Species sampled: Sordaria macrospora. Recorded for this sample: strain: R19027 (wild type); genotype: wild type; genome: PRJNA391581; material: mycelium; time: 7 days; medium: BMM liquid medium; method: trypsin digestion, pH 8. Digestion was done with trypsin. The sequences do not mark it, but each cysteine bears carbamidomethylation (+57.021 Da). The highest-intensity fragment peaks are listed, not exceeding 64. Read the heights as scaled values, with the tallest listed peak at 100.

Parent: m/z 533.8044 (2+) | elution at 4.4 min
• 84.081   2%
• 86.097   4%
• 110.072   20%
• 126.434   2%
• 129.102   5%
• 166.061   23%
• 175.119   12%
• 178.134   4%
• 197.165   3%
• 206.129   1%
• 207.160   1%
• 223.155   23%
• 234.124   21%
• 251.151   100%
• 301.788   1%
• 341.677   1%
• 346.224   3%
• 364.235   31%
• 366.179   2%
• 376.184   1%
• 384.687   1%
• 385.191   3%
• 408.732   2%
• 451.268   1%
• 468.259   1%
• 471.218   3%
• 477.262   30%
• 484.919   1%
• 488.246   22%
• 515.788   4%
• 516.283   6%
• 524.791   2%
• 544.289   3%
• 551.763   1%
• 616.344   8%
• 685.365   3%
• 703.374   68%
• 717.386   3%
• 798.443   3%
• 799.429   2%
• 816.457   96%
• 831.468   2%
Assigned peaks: {"175.119": "y1 +R", "488.246": "y4 +PSE", "616.344": "y5 +K", "703.374": "y6 +S", "816.457": "y7 +L", "408.732": "y7^2", "477.262": "y8^2 +H", "251.151": "b2 +LH", "364.235": "b3 +L", "451.268": "b4 +S", "471.218": "y4-NH3", "685.365": "y6-H2O", "798.443": "y7-H2O", "799.429": "y7-NH3", "468.259": "y8-H2O^2", "346.224": "b3-H2O", "223.155": "a2", "84.081": "imm K-NH3", "86.097": "imm L/I", "110.072": "imm H"}
Rank 1: LHLSKPSER, confident
Error: +1.1 ppm
Share of listed intensity explained: 83%
Bonds covered: 6 of 8
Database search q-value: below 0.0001
From protein: Uncharacterized protein (SMACR_03187, A0A8S9A2G1)
Location: 209-217
Taxon: Sordaria macrospora
Neutral mass: 1065.594 Da
Order taken from the database: P6-E8